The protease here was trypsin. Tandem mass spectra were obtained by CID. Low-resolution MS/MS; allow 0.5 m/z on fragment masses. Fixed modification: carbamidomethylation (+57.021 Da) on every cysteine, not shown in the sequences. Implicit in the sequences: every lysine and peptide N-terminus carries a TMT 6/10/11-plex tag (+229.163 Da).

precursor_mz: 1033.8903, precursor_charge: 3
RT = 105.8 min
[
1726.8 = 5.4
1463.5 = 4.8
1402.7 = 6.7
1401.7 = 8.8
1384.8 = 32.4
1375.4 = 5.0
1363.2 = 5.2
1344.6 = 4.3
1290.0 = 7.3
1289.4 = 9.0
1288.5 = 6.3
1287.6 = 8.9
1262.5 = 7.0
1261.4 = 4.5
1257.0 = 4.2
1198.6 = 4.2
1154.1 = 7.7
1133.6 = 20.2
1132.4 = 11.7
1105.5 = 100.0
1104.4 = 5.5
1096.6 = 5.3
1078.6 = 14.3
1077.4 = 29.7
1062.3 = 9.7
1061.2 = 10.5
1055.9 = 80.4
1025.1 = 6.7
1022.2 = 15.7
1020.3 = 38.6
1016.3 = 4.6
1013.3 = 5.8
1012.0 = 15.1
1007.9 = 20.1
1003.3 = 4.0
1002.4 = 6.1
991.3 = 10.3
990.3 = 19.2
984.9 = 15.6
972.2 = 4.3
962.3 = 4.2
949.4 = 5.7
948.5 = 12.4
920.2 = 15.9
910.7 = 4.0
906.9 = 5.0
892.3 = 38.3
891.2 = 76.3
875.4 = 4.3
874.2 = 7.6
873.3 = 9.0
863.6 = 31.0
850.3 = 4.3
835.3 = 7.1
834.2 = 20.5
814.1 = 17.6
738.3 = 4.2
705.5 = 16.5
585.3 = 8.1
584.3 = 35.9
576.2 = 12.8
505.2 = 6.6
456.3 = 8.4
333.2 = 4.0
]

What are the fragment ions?
333.2 = y3, 576.2 = y5, 834.2 = y7, 891.2 = y8, 990.3 = y9, 1061.2 = y10, 1132.4 = y11, 1261.4 = y12, 850.3 = y17 2+, 906.9 = y19 2+, 1012.0 = y21 2+, 456.3 = b2, 584.3 = b3, 738.3 = b5, 948.5 = b7, 1077.4 = b8, 1287.6 = b10, 1344.6 = b11, 1401.7 = b12, 814.1 = b15 2+, 863.6 = b16 2+, 920.2 = b17 2+, 984.9 = b18 2+, 1020.3 = b19 2+, 1055.9 = b20 2+, 1105.5 = b21 2+, 1133.6 = b22 2+, 1262.5 = b24 2+, 873.3 = y8-H2O, 972.2 = y9-H2O, 585.3 = b3 13C, 892.3 = y8 13C, 949.4 = b7 13C, 991.3 = y9 13C, 1078.6 = b8 13C, 1288.5 = b10 13C, 1402.7 = b12 13C

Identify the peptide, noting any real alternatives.
LLQPGPLEPLGGPGAVLEAAVGEENEGTR (prob. 0.99)

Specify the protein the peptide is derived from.
Sorting nexin-4 (Snx4, Q91YJ2), residues 11 to 39.

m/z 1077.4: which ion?
At m/z 1077.4 the ion is b8, which denotes the first 8 residues (LLQPGPLE), charge 1+.

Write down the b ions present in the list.
b2, b3, b5, b7, b8, b10, b11, b12, b15, b16, b17, b18, b19, b20, b21, b22 and b24.

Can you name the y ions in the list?
y3, y5, y7, y8, y9, y10, y11, y12, y17, y19 and y21.